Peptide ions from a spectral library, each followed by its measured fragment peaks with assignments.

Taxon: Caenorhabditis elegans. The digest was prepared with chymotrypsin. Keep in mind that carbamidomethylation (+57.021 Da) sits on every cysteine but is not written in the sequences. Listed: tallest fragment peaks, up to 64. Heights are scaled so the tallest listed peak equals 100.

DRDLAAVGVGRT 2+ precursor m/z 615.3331
1128.614: 100 / 1114.635: 67 y11 / 1013.587: 20 / 642.321: 16 b6 / 798.412: 15 b8
730.422: 13 y8 / 1110.604: 13 b11 / 370.136: 13 b3-NH3 / 659.385: 12 y7 / 958.532: 12 y10
843.506: 12 y9 / 1211.653: 11 / 255.109: 10 b2-NH3 / 842.402: 10 / 977.551: 9
387.163: 8 b3 / 588.348: 7 y6 / 1167.661: 7 / 741.391: 6 b7 / 869.486: 6 a9
1097.610: 6 y11-NH3 / 290.146: 5 / 272.136: 5 b2 / 713.359: 5 / 897.480: 5 b9
970.460: 4 / 240.098: 4 / 259.140: 4 y2-NH3 / 954.502: 4 b10 / 814.407: 4
242.150: 3 internal-AAV / 483.220: 3 b4-NH3 / 472.252: 3 y5-NH3 / 197.103: 3 / 625.295: 3 b6-NH3
1185.638: 3 / 554.258: 3 b5-NH3 / 1082.609: 3 a11 / 629.374: 3 / 129.102: 3
853.490: 3 / 742.458: 3 / 857.485: 3 / 571.285: 3 b5 / 995.576: 2
513.279: 2 / 548.817: 2 y11-H2O++ / 971.527: 2 / 942.465: 2 / 1193.651: 2
175.119: 2 / 353.193: 2 / 333.188: 2 y3 / 315.178: 2 y3-H2O / 940.522: 2 y10-H2O
371.196: 2 b7++ / 298.152: 2 / 685.364: 2 / 172.108: 2 / 526.822: 2
683.385: 2 / 212.103: 2 / 500.247: 1 b4 / 455.226: 1
Conf.: confident, 99%

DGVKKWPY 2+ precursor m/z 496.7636
129.102: 100 / 279.134: 87 y2 / 173.129: 45 / 714.393: 24 b6 / 877.493: 24 y7
721.403: 19 y5 / 443.276: 19 internal-KKW / 120.081: 19 / 201.124: 17 / 136.076: 16 immonium Y
481.241: 16 / 166.087: 13 / 159.092: 13 immonium W / 465.213: 12 y3 / 783.451: 12 a7
528.314: 11 b5 / 197.129: 11 / 257.198: 11 / 686.397: 11 a6 / 593.306: 11 y4
110.071: 11 / 130.065: 10 / 182.081: 10 y1 / 244.130: 10 a3 / 197.165: 10
269.161: 10 / 696.382: 9 b6-H2O / 242.150: 9 / 310.176: 8 / 510.303: 8 b5-H2O
599.366: 8 / 242.187: 8 / 214.155: 7 / 670.400: 7 / 668.426: 6
173.056: 6 b2 / 101.071: 6 / 225.124: 6 / 540.329: 6 internal-KKWP / 258.109: 6
229.119: 6 / 188.071: 5 / 272.124: 5 b3 / 298.155: 5 / 549.315: 5
170.060: 5 / 294.182: 5 / 811.447: 5 b7 / 696.420: 5 / 340.198: 5
129.066: 5 / 478.279: 5 / 225.098: 5 / 355.271: 4 / 131.118: 4
196.145: 4 / 315.182: 4 / 145.061: 4 a2 / 312.192: 4 / 829.459: 4
115.087: 4 / 183.149: 4 / 448.187: 4 / 946.516: 4
Conf.: confident, 99%

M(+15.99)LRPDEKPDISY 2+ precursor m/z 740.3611
213.087: 100 / 822.448: 92 b7-CH4SO / 1098.526: 88 b9 / 1034.527: 79 b9-CH4SO / 886.445: 69 b7
758.351: 62 b6 / 775.377: 62 / 1183.616: 61 a10 / 629.308: 60 b5 / 565.309: 56 b5-CH4SO
1119.617: 53 / 1415.718: 49 / 711.379: 39 / 1387.698: 33 / 326.171: 32 internal-PDI
269.113: 29 y2 / 594.278: 27 y5 / 201.124: 24 / 129.102: 22 / 417.228: 22 b3
462.171: 21 / 1211.609: 21 b10 / 413.203: 17 internal-PDIS / 1147.611: 17 b10-CH4SO / 470.225: 17 internal-PDEK
353.230: 17 b3-CH4SO / 480.181: 15 / 1016.517: 15 / 298.176: 15 / 249.124: 14
182.081: 14 y1 / 185.092: 14 / 233.132: 13 a2 / 973.476: 13 / 1252.654: 12
983.500: 12 b8 / 259.108: 11 / 261.145: 11 / 795.419: 10 / 730.355: 10 a6
443.156: 10 / 1316.653: 10 / 1298.642: 10 b11 / 240.134: 10 / 1080.511: 10 b9-H2O
316.150: 9 internal-DIS / 277.119: 9 / 203.067: 9 / 461.167: 9 / 1234.644: 9 b11-CH4SO
395.193: 8 / 666.356: 8 / 540.761: 8 b9-H2O++ / 669.368: 8 / 909.479: 8
603.829: 8 / 851.415: 8 y7 / 454.268: 8 internal-KPDI / 551.799: 8 / 868.436: 7 b7-H2O
1063.492: 7 y9 / 346.141: 7 / 443.727: 7 b7++ / 411.728: 7
Conf.: confident, 99%

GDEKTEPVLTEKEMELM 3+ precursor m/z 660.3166
856.407: 100 b8 / 240.134: 60 / 263.143: 49 y2 / 642.274: 42 b6-H2O / 757.337: 37 b7
861.403: 34 / 969.491: 31 b9 / 748.320: 31 / 258.145: 29 / 488.236: 28 internal-EKTE
197.129: 26 / 531.242: 26 b5 / 518.230: 25 internal-EKEM / 631.314: 25 / 1057.525: 23
1199.581: 23 b11 / 838.396: 21 b8-H2O / 215.139: 21 / 169.134: 21 / 583.309: 20
1010.455: 19 y8 / 230.114: 19 / 779.433: 18 / 359.193: 17 internal-EKT / 369.178: 17
412.184: 16 b4-H2O / 732.361: 16 / 780.363: 16 y6 / 513.231: 15 b5-H2O / 495.222: 15
173.056: 15 b2 / 390.134: 15 internal-EME / 430.193: 15 b4 / 1170.614: 15 / 619.277: 14
233.096: 14 / 719.858: 14 b13-H2O++ / 201.123: 14 / 843.395: 14 / 849.901: 13 b15-H2O++
500.218: 13 / 828.411: 13 a8 / 714.341: 13 / 341.182: 13 internal-EKT-H2O / 601.321: 13
195.113: 13 / 1070.542: 13 b10 / 470.225: 13 / 540.305: 13 internal-PVLTE / 310.213: 12 internal-PVL
213.087: 12 / 261.091: 12 / 647.273: 12 / 389.186: 12 internal-KEM / 603.318: 11
797.443: 11 / 624.263: 11 / 302.098: 11 b3 / 1216.607: 10 / 1039.514: 10
372.123: 10 internal-EME-H2O / 522.294: 10 / 974.490: 10 / 909.405: 10 y7
Conf.: confident, 99%

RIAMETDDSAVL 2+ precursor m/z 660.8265
1090.484: 100 b10 / 1062.489: 79 a10 / 1001.436: 54 b9-H2O / 1019.447: 41 b9 / 932.415: 39 b8
601.313: 27 b5 / 817.388: 22 b7 / 231.170: 15 y2 / 472.271: 13 b4 / 702.361: 13 b6
187.107: 12 / 1161.557: 10 a11 / 914.406: 8 b8-H2O / 300.083: 7 / 1072.475: 7 b10-H2O
1189.552: 6 b11 / 341.230: 6 b3 / 983.427: 6 / 132.102: 5 y1 / 129.102: 5
136.076: 4 / 684.350: 4 b6-H2O / 1044.480: 4 / 991.452: 4 a9 / 1060.478: 4
217.082: 4 internal-TD / 143.118: 3 internal-AV-CO / 332.109: 3 internal-TDD / 401.131: 3 / 185.055: 3 internal-DS-H2O
258.090: 3 / 171.113: 3 internal-AV / 120.081: 3 / 400.192: 3 b7-H2O++ / 799.379: 3 b7-H2O
802.329: 3 / 483.211: 2 / 367.078: 2 / 1032.481: 2 / 1018.468: 2
244.093: 2 / 502.271: 2 / 401.672: 2 / 203.066: 2 internal-DS / 191.081: 2
270.193: 2 b2 / 201.123: 2 / 199.108: 2 / 860.430: 2 / 573.320: 2 a5
322.155: 2 / 328.681: 2 / 444.275: 2 a4 / 247.108: 2 / 282.071: 2
166.086: 2 / 288.155: 2 / 435.192: 1 / 293.113: 1 / 674.366: 1 a6
409.197: 1 b7++ / 1015.475: 1 / 264.134: 1 / 719.385: 1
Conf.: confident, 99%